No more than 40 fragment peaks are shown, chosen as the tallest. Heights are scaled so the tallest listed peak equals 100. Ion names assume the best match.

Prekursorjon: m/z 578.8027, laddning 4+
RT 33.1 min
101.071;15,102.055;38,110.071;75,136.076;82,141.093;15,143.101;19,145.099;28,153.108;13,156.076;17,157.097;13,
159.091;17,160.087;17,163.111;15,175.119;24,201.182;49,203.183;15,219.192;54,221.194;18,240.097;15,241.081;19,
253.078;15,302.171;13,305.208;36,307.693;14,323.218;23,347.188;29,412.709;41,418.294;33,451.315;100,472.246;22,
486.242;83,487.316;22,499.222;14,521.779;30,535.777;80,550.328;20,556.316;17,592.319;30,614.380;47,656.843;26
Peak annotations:
mz,ion
451.315,y1 +K[iTRAQ8plex]
614.380,y2 +Y
307.693,y2++
556.316,b2 +[iTRAQ8plex]-NH
347.188,b3++ +H
412.709,b4++ +M
486.242,b5++ +F
535.777,b6++ +V
592.319,b7++ +L
656.843,b8++ +E
101.071,imm. Q
102.055,imm. E
110.071,imm. H
136.076,imm. Y
Sequence: [iTRAQ8plex]-NHHMFVLEQEEYK[iTRAQ8plex] (confidence 99%)
Molecular formula: C90[13C]14H158N26[15N]2O29S | Error: -2.7 ppm | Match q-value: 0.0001 | Protein match: Myosin heavy chain type 2 (MYH2, K4Q2S1) | Residues: 491-503 | Peptide ends: one end was not made by the enzyme | Residues the ladder does not order: N1-H2, Q9-E11

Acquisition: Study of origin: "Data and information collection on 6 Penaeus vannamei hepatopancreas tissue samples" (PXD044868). Source organism: Penaeus vannamei. Conditions of this sample: material: hepatopancreas; treatment: white spot syndrome virus infection; time: 12 h post infection. The digestion used trypsin. Instrument used: Q Exactive HF.